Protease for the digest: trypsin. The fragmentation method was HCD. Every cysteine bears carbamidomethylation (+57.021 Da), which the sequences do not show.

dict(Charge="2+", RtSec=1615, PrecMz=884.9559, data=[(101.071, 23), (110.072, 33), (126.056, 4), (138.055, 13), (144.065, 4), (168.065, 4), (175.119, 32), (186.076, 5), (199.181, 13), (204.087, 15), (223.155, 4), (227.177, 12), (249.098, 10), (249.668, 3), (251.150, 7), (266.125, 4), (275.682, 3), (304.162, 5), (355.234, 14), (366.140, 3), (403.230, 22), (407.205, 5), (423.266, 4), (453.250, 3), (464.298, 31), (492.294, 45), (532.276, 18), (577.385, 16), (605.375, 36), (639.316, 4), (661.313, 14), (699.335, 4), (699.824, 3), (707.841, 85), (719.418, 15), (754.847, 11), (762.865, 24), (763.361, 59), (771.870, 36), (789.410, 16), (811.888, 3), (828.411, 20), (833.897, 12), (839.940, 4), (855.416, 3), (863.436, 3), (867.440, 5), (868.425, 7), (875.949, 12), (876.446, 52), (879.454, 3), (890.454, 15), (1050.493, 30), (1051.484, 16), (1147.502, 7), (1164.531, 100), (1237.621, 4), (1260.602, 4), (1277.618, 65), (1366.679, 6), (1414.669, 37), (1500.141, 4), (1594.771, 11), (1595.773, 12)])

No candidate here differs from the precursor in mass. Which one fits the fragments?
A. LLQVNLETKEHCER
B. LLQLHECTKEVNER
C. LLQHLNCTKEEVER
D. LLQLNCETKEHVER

Candidate C: LLQHLNCTKEEVER. Match counts for b and y ions: 9 for A, 11 for B, 24 for C and 11 for D.

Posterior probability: 0.99
Peak annotations: y1 +R (175.119), y2 +E (304.162), y3 +V (403.230), y4 +E (532.276), y5 +E (661.313), y6 +K (789.410), y7 +T (890.454), y8 +C (1050.493), y9 +N (1164.531), y10 +L (1277.618), y10++ (639.316), y11 +H (1414.669), y11++ (707.841), y12++ +Q (771.870), y13++ +L (828.411), b2 +LL (227.177), b3 +Q (355.234), b4 +H (492.294), b5 +L (605.375), b6 +N (719.418), b7 +C (879.454), b10 +TKE (1237.621), b11 +E (1366.679), b13 +VE (1594.771), y9-NH3 (1147.502), y10-NH3 (1260.602), y11-NH3++ (699.335), y12-H2O++ (762.865), y12-NH3++ (763.361), a2 (199.181), a4 (464.298), a5 (577.385), p-H2O++ (875.949), p-NH3++ (876.446), int HL-CO (223.155), int HL (251.150), int QH (266.125), imm(Q) (101.071), imm(H) (110.072), b13 isotope (1595.773)